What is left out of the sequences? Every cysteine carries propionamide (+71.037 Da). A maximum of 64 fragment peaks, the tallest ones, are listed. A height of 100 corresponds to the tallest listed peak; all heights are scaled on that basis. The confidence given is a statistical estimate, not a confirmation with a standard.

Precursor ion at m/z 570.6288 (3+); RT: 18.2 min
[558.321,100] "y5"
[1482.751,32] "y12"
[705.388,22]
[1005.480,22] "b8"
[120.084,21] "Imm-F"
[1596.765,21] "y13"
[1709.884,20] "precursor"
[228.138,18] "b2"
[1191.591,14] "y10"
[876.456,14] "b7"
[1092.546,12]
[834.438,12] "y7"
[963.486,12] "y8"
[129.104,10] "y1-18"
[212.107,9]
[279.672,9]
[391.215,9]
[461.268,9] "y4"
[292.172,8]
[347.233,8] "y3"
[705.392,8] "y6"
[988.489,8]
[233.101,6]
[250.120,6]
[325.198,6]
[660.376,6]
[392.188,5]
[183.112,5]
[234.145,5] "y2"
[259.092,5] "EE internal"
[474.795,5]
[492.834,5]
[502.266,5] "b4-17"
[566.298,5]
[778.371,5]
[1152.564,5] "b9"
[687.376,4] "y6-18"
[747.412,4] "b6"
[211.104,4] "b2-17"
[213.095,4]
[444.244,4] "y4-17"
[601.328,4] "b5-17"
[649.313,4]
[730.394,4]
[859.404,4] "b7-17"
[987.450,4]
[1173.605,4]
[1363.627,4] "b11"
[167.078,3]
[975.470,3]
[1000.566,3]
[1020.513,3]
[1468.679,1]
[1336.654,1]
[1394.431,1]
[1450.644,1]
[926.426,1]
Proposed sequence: LNYKVEEEFPNLSK
How sure: 99%
Runners-up: -
Calculated mass: 1708.8672 Da | Error: -1.5 ppm | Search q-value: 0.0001 | Protein match: creatine kinase (ckma, A0A8C4GJ74) | Taxon: Dicentrarchus labrax | Measured neutral mass: 1708.865 Da | Residues the ladder does not order: Y3-K4, V5-E6, S13-K14

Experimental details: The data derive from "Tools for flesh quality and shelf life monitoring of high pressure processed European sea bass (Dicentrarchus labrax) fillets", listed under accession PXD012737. Material from Dicentrarchus labrax was analysed. Sample details: run type: pooled QC. Digestion enzyme: trypsin. Recorded on TripleTOF 5600.